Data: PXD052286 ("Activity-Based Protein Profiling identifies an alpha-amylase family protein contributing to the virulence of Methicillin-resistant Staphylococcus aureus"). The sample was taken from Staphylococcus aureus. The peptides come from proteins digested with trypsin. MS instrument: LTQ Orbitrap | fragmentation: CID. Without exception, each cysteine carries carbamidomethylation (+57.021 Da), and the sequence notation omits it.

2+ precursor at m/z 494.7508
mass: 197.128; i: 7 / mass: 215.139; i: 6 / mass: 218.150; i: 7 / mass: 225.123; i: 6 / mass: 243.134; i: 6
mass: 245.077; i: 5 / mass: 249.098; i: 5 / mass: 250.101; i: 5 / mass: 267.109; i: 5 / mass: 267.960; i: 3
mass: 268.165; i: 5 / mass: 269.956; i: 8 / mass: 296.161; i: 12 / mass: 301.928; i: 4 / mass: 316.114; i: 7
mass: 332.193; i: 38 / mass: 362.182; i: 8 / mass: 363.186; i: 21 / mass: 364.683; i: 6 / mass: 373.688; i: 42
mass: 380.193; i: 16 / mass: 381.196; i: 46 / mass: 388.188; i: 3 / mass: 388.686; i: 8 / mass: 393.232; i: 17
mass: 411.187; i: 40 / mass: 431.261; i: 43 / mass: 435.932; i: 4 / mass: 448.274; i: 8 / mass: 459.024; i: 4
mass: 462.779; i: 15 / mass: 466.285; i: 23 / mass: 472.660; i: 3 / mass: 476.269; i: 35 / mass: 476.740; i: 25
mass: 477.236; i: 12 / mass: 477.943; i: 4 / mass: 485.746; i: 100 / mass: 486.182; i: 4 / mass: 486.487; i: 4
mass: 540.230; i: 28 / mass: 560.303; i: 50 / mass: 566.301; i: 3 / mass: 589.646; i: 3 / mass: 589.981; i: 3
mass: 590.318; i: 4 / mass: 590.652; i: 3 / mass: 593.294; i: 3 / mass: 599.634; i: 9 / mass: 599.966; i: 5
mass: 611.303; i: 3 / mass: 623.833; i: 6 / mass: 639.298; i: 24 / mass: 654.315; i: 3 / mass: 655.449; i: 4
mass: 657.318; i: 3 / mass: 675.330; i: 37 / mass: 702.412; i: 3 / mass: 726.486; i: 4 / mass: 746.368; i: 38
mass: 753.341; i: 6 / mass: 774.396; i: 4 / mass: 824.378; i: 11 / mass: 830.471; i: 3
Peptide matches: {"EIADEVNAK": "99%"}
Modified residues: none
Formula: C41H69N11O17
Monoisotopic mass: 987.4873 Da
Error: -0.2 ppm
Share of listed intensity explained: 58%
Protein match: Serine hydroxymethyltransferase (glyA, P66803)
Order not fixed by the main ion series: E1-I2, A8-K9
Peak assignments: 215.139 is a2, 218.150 is y2, 225.123 is b2-H2O, 243.134 is b2, 245.077 is DE internal, 296.161 is b3-H2O, 316.114 is ADE internal, 332.193 is y3, 364.683 is y7-H2O++, 373.688 is y7++, 411.187 is b4-H2O, 431.261 is y4, 485.746 is precursor-H2O++, 540.230 is b5-H2O, 560.303 is y5, 639.298 is b6-H2O, 675.330 is y6, 746.368 is y7, 753.341 is b7-H2O, 824.378 is b8-H2O